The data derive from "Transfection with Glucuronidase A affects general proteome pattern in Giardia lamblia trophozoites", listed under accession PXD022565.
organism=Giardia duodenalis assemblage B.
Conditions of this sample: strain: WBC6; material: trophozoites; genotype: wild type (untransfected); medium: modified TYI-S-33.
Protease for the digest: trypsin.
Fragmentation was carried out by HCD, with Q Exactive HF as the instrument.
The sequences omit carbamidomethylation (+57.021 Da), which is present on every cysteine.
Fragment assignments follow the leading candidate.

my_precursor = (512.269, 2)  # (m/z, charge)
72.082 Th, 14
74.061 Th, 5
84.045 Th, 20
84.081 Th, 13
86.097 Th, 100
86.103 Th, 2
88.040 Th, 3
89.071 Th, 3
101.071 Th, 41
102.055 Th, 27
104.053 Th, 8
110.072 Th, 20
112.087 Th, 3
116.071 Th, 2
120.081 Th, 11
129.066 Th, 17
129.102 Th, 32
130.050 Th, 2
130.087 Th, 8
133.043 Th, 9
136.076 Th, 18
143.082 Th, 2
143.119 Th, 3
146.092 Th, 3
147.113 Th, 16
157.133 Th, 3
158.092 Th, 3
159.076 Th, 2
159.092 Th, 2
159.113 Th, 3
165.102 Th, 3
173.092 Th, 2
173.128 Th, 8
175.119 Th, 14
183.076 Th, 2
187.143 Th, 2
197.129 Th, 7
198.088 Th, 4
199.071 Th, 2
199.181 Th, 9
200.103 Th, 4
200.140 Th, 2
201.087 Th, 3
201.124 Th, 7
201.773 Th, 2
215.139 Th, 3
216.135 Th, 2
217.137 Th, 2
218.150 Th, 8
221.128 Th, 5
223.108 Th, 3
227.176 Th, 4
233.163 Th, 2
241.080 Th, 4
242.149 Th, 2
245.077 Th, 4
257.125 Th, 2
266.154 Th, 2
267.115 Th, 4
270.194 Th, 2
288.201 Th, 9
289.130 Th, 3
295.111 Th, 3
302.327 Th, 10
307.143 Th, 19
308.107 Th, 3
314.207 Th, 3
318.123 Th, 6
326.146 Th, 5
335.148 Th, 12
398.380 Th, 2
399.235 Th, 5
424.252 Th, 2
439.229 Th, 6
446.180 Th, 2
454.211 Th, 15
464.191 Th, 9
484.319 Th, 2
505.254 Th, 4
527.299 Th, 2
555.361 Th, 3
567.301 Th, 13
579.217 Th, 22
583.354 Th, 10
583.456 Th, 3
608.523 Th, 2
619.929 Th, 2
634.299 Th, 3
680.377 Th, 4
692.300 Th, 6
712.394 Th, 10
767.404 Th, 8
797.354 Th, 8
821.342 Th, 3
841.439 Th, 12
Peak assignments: y1 at 147.113, y2 at 307.143, y3 at 454.211, y4 at 567.301, y5 at 680.377, y6 at 767.404, b2 at 129.066, b3 at 257.125, y1-18 at 129.102, y1-17 at 130.087, b4-18 at 326.146, b5-18 at 439.229, a2 at 101.071, internal SII at 314.207, imm(Q-17) at 84.045, imm(K-17) at 84.081, imm(L/I) at 86.097, imm(F) at 120.081, imm(C(cam)) at 133.043
Rank 1: GAQSIIFCK
Estimated confidence: 99%
PTMs: only the fixed ones
Theoretical neutral mass: 1022.5219 Da
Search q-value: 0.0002
Observed mass: 1022.523 Da
Stretches of unproven order: G1-A2